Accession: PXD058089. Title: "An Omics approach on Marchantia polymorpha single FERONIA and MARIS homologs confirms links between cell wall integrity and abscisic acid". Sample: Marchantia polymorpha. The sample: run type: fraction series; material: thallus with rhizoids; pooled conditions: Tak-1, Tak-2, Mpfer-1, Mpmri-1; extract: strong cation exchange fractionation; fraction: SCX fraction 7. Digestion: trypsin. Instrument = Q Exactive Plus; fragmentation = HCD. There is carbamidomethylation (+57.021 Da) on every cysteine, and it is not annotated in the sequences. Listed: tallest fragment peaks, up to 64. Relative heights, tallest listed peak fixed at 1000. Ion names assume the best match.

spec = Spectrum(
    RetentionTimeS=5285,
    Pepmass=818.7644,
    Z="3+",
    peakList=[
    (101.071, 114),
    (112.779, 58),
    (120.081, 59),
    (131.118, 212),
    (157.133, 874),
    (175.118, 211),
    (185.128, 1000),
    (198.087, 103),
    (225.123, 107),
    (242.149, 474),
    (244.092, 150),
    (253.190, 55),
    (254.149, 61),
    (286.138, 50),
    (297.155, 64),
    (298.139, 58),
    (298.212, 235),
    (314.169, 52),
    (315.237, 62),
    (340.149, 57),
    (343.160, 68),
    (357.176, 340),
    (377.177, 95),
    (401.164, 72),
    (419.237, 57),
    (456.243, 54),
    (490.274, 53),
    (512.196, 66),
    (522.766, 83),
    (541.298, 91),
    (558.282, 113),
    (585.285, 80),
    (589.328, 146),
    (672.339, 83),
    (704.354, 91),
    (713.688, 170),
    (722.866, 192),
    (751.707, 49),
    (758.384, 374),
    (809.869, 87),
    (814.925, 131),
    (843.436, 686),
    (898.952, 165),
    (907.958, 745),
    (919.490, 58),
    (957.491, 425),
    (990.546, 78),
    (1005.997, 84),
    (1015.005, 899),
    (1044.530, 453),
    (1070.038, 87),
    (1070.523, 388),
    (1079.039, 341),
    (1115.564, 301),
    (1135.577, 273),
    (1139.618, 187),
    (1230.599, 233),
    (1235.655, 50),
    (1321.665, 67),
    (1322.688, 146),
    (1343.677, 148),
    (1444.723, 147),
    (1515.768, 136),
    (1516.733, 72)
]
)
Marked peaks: {"175.118": "y1", "377.177": "y3", "589.328": "y5", "704.354": "y6", "1044.530": "y9", "522.766": "y9++", "1115.564": "y10", "558.282": "y10++", "1230.599": "y11", "1343.677": "y12", "672.339": "y12++", "1444.723": "y13", "722.866": "y13++", "1515.768": "y14", "758.384": "y14++", "814.925": "y15++", "843.436": "y16++", "907.958": "y17++", "957.491": "y18++", "1015.005": "y19++", "1079.039": "y20++", "1135.577": "y21++", "185.128": "b2", "298.212": "b3", "541.298": "b5", "898.952": "y17-H2O++", "1005.997": "y19-H2O++", "1070.038": "y20-H2O++", "1070.523": "y20-NH3++", "1322.688": "b13-NH3", "157.133": "a2", "242.149": "LQ internal", "244.092": "QD internal", "286.138": "VEG internal", "343.160": "QDV internal", "357.176": "LQD internal", "401.164": "DVEG internal", "456.243": "LQDV internal", "101.071": "imm. Q"}
Candidates, best first:
  AILQDVEGLATLDAPKDDIVSDR (confidence 99%)
Chemical formula: C105H176N28O39
Error: +2.6 ppm
Intensity explained: 84%
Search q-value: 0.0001